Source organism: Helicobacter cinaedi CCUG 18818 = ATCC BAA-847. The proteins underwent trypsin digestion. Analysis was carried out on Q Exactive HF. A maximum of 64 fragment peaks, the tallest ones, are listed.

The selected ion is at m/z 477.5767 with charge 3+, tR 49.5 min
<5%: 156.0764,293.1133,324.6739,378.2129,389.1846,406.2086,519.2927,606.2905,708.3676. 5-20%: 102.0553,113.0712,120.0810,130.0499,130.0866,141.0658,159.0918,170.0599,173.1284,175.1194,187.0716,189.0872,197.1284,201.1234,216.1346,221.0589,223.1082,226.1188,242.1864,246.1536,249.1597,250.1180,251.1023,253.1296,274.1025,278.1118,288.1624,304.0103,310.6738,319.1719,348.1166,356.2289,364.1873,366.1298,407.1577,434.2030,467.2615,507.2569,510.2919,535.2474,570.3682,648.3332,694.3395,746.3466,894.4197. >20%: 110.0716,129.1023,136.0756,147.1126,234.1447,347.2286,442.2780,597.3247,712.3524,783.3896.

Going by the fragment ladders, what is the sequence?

The precursor m/z of 477.5767 at charge 3+ translates to a neutral mass of 1429.708 Da.

y series (read from the C-terminus; start 19.018, water plus a proton):
y1 147.1126: +128.0948 = K
y2 234.1447: +87.0321 = S
y3 347.2286: +113.0839 = L/I
y4 510.2919: +163.0633 = Y
y5 597.3247: +87.0328 = S
y6 712.3524: +115.0277 = D
y7 783.3896: +71.0372 = A
Subtracting the last y ion from MH+: 647.33 = a gap of unknown composition

From the N-terminus, the b series, with one proton (1.007) as its origin:
b2 242.1864: +241.1791 = a gap that fits K + L/I (order open)
b3 356.2289: +114.0425 = N
b4 519.2927: +163.0638 = Y
b5 648.3332: +129.0405 = E

Together the steps give <gap 241.1791>NYEADSYLSK, with each open stretch written as its mass. I and L are not distinguished.

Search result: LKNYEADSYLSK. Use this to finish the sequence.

241.1791 Da is LK, whose residues add up to 241.179.
The whole peptide comes to 1429.709 Da, against 1429.708 measured.

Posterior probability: 99%
Interpreted peaks: imm(E) at 102.0553, y1-H2O at 129.1023, y1-NH3 at 130.0866, imm(Y) at 136.0756, y1 at 147.1126, internal LS-CO at 173.1284, internal AD at 187.0716, internal LS at 201.1234, y2-H2O at 216.1346, internal SY-CO at 223.1082, y2 at 234.1447, b2 at 242.1864, internal NY-CO at 250.1180, internal SY at 251.1023, internal ADS at 274.1025, internal NY at 278.1118, internal YE at 293.1133, b5^2 at 324.6739, y3 at 347.2286, internal DSY-H2O at 348.1166, b3 at 356.2289, internal SYL at 364.1873, internal DSY at 366.1298, internal KNY at 406.2086, internal NYE at 407.1577, y4 at 510.2919, b4 at 519.2927, internal KNYE at 535.2474, y5 at 597.3247, b5 at 648.3332, y6-H2O at 694.3395, y6 at 712.3524, y7 at 783.3896, y8-H2O at 894.4197